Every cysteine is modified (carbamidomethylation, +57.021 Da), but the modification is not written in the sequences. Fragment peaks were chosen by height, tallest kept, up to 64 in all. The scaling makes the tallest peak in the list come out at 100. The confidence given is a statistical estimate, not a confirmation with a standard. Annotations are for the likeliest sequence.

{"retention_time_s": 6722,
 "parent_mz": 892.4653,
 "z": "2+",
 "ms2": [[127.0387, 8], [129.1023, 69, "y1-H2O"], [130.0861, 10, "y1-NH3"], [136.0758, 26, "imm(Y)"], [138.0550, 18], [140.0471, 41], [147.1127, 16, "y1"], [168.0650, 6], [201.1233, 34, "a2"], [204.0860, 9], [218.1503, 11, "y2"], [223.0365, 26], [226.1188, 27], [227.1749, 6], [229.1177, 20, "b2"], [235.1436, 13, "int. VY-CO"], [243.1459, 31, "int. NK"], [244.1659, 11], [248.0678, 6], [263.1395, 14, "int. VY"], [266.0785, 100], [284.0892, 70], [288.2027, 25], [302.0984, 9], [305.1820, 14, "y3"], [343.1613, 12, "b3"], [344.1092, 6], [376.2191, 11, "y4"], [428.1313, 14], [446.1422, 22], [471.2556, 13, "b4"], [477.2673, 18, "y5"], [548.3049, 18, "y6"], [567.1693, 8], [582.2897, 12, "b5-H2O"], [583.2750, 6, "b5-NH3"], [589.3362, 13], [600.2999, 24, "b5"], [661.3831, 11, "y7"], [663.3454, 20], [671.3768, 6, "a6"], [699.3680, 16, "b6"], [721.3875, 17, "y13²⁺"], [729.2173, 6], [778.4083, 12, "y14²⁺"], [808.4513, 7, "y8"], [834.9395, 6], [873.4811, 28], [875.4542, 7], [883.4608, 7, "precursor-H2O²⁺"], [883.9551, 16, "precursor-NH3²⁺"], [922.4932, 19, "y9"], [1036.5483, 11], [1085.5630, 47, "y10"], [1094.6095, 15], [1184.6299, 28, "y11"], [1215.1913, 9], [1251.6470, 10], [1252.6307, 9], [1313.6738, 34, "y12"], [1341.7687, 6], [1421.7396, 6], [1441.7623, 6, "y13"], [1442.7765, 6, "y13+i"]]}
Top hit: DINKEVYNFLATASAK
Confidence: 0.99
Other contenders: n/a
Mods: none; Formula: C80H126N20O26; Share of listed intensity explained: 52%; Observed mass: 1782.916 Da; Order not fixed by the main ion series: D1-I2

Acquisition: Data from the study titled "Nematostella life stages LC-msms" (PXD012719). Sample from Nematostella vectensis. Peptides were generated by digestion with trypsin. Fragmentation by HCD; spectra measured on Q Exactive.